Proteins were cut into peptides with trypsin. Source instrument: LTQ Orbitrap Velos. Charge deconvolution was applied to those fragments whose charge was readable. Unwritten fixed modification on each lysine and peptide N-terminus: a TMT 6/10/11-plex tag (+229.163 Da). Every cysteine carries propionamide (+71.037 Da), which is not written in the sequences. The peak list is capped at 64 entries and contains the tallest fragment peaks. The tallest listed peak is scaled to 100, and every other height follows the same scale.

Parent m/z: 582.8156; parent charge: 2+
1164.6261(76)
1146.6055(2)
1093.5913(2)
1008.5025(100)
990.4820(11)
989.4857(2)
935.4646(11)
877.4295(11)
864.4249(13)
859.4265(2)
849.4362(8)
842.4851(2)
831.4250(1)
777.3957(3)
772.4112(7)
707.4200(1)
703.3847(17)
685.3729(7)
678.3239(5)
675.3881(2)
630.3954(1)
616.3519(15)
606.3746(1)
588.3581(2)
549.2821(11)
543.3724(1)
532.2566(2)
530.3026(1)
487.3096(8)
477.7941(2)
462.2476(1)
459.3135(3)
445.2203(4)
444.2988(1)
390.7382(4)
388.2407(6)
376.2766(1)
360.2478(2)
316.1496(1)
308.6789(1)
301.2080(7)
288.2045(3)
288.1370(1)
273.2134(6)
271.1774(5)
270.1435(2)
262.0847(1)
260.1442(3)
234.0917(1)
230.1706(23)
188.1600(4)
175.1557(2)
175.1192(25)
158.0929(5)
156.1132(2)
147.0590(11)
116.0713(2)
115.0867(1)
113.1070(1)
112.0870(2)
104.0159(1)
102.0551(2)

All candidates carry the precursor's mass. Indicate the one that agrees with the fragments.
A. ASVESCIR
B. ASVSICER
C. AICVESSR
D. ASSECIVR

A. Compare the matched b and y ions: 13 for A, 7 for B, 3 for C and 5 for D.

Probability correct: 0.99
Fragment assignments:
102.06,imm E
112.09,imm R-NH3
158.09,y(1)-NH3
175.12,y(1)
230.17,intact tag
271.18,y(2)-NH3
273.21,a(1)
288.20,y(2)
301.21,b(1)
316.15,internal-SVE
360.25,a(2)
388.24,b(2)
445.22,y(3)-NH3
459.31,a(3)
462.25,y(3)
487.31,b(3)
532.26,y(4)-NH3
549.28,y(4)
588.36,a(4)
616.35,b(4)
675.39,a(5)
678.32,y(5)
685.37,b(5)-H2O
703.38,b(5)
777.40,y(6)
849.44,a(6)
859.43,b(6)-H2O
864.42,y(7)
877.43,b(6)
1164.63,precursor